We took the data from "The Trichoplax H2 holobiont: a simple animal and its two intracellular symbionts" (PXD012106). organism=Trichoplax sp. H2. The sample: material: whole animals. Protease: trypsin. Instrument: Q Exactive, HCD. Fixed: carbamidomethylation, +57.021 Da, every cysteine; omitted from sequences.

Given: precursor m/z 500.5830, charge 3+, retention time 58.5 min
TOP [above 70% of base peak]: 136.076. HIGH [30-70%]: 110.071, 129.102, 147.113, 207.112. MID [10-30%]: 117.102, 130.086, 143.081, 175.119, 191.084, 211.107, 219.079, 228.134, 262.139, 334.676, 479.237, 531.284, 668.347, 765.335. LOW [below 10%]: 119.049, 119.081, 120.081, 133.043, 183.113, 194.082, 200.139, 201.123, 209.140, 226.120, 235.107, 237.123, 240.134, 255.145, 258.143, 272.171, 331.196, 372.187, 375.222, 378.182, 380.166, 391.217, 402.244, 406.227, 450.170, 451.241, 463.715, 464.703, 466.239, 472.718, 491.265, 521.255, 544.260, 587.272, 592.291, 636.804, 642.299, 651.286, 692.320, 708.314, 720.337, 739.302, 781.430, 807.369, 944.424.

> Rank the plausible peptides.
VQVSAAHSTEDIDK (99%)

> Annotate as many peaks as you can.
110.071 -> immonium H, 129.102 -> y1-H2O, 147.113 -> y1, 228.134 -> b2, 262.139 -> y2, 130.086 -> y1-NH3, 211.107 -> b2-NH3, 636.804 -> y12^2, 587.272 -> y11^2, 692.320 -> y13-NH3^2, 200.139 -> a2, 472.718 -> y8^2, 375.222 -> y3, 807.369 -> y7, 240.134 -> int VSA-H2O, 944.424 -> y8, 720.337 -> y6, 258.143 -> int VSA, 463.715 -> y8-H2O^2
Another precursor seems to contribute: HGQGVYTYADTGTK, 3+, precursor 499.90. Ions: 380.166 -> b4, 406.227 -> y4, 479.237 -> b5, 521.255 -> y5, 592.291 -> y6, 642.299 -> b6